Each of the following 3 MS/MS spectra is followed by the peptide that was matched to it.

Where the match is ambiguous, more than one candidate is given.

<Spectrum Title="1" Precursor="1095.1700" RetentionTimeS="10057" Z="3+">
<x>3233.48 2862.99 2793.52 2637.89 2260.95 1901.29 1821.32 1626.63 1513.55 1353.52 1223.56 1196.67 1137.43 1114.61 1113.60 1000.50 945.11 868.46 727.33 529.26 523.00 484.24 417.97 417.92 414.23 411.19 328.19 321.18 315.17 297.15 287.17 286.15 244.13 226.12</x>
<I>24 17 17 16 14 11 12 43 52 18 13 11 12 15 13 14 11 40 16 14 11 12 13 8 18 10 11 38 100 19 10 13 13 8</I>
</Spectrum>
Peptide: NSLVDKPFAAKEDQLLC[+57.0215]TDC[+57.0215]YSNEYSSK as its M+1 isotope
Posterior probability: 90%
Also possible: none
Formula: C140H216N36O51S2
Species: Homo sapiens
Precursor neutral mass: 3282.488 Da (M+1 peak)
Stretches of unproven order: N1-L3, K6-L15, T18-D19, C20-S22, N23-E24, S26-K28
Annotated peaks: 244.13 DK internal; 287.17 a3; 297.15 b3-18; 315.17 b3; 321.18 y3; 328.19 LVD internal; 414.23 b4; 484.24 y4; 529.26 b5; 727.33 y6; 1137.43 y9; 1353.52 y11; 1513.55 y12; 1626.63 y13

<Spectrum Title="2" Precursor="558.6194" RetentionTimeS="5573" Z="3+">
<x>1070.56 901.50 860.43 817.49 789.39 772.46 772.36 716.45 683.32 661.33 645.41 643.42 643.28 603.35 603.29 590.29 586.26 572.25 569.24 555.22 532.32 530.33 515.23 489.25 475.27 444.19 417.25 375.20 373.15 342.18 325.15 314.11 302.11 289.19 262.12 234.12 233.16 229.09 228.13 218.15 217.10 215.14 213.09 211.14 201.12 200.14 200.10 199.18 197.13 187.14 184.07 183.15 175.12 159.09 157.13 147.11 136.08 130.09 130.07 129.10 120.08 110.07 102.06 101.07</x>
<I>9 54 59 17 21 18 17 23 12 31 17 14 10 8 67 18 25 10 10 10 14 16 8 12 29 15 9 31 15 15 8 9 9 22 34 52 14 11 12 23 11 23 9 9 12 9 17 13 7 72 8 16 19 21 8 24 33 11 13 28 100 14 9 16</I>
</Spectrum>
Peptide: NFINNPLAQADWAAK as its M+1 isotope
Posterior probability: 90%
Also possible: none
Formula: C76H113N21O22
Species: Homo sapiens
Precursor neutral mass: 1672.836 Da (M+1 peak)
Stretches of unproven order: N1-F2, P6-L7
Annotated peaks: 101.07 immonium Q; 120.08 immonium F; 129.10 y1-18; 130.09 y1-17; 147.11 y1; 159.09 immonium W; 183.15 PL-28 internal; 200.10 AQ internal; 200.14 y2-18; 201.12 y2-17; 211.14 PL internal; 218.15 y2; 228.13 IN internal; 229.09 NN internal; 234.12 a2; 262.12 b2; 289.19 y3; 302.11 DW internal; 342.18 INN internal; 373.15 ADW internal; 375.20 b3; 444.19 ADWA internal; 475.27 y4; 489.25 b4; 586.26 b5-17; 590.29 y5; 603.29 b5; 661.33 y6; 683.32 b6-17; 772.36 y7-17; 789.39 y7; 860.43 y8; 1070.56 y10

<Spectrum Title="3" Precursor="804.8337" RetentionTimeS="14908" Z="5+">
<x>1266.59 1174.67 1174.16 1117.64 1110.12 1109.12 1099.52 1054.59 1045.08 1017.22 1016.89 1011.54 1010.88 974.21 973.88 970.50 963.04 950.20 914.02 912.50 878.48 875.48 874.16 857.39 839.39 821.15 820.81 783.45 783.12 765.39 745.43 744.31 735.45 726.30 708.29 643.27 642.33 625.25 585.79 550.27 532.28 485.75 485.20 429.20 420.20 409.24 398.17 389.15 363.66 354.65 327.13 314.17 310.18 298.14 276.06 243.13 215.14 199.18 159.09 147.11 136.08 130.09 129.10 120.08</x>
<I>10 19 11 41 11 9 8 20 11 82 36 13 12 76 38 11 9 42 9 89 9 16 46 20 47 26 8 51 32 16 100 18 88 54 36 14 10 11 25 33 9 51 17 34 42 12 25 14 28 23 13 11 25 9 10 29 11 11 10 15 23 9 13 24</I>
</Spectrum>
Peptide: [+42.0106]-DGNASGTTLLEALDC[+57.0215]ILPPTRPTDKPLRLPLQDVYK
Posterior probability: 90%
Also possible: none
Formula: C177H291N47O57S
Precursor neutral mass: 4019.132 Da
Stretches of unproven order: D1-L9, P18-D24, K25-D33
Annotated peaks: 129.10 y1-18; 130.09 y1-17; 136.08 immonium Y; 147.11 y1; 310.18 y2; 314.17 LEA internal; 409.24 y3; 735.45 y12^2; 745.43 y19^3; 783.12 y20^3; 783.45 y20^3+i; 820.81 y21^3; 874.16 y22^3; 912.50 y23^3; 950.20 y24^3; 973.88 y25^3; 974.21 y25^3+i; 1016.89 y26^3; 1017.22 y26^3+i; 1054.59 y27^3; 1109.12 y19-17^2; 1117.64 y19^2; 1174.16 y20^2; 1174.67 y20^2+i

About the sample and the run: Sample origin: Homo sapiens. The proteins had been digested by trypsin. The data were collected using HCD fragmentation.